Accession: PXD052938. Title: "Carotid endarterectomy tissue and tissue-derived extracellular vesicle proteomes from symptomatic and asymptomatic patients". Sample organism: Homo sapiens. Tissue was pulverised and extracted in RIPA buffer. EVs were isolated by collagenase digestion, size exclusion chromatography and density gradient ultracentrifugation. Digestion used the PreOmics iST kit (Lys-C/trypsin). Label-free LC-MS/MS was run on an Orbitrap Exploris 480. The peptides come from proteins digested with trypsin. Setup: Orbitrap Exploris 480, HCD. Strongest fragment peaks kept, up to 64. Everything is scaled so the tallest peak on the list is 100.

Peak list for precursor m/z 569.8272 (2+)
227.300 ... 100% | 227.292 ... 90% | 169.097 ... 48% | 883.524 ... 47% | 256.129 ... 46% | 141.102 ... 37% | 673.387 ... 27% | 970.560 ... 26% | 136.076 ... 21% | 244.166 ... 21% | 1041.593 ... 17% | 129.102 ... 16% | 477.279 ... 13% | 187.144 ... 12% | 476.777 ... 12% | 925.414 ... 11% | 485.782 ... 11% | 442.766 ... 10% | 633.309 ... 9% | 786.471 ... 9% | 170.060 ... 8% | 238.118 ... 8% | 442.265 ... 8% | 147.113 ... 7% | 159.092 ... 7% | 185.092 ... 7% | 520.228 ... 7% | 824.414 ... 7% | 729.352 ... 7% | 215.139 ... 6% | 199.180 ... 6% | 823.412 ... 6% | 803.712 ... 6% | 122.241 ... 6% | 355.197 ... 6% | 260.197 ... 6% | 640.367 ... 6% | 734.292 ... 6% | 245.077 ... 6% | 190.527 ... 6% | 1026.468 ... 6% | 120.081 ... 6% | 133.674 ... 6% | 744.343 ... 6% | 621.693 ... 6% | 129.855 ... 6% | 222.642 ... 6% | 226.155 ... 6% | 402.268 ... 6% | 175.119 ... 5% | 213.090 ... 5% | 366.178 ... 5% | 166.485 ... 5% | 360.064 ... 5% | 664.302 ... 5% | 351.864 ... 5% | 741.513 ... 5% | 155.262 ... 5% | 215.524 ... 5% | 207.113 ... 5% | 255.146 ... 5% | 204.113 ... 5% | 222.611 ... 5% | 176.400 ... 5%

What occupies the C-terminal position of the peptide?
K (lysine).

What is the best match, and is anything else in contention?
PASPISTIQPK
Match confidence: very strong, 99%
Alternatives: n/a

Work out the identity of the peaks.
mz,ion
147.113,y1 +K
244.166,y2 +P
673.387,y6
786.471,y7 +I
883.524,y8 +P
442.265,y8++
970.560,y9 +S
485.782,y9++
1041.593,y10 +A
169.097,b2 +PA
256.129,b3 +S
129.102,y1-H2O
226.155,y2-H2O
355.197,y3-NH3
476.777,y9-H2O++
238.118,b3-H2O
141.102,a2
640.367,internal-PISTIQ
477.279,y9-H2O++ 13C

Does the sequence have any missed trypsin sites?
There are none.

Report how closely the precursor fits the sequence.
The calculated m/z is 569.8270, so the error is +0.4 ppm.

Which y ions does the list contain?
y1, y2, y6, y7, y8, y9 and y10.

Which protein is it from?
Complement component C8 gamma chain (C8G, P07360), residues 29 to 39.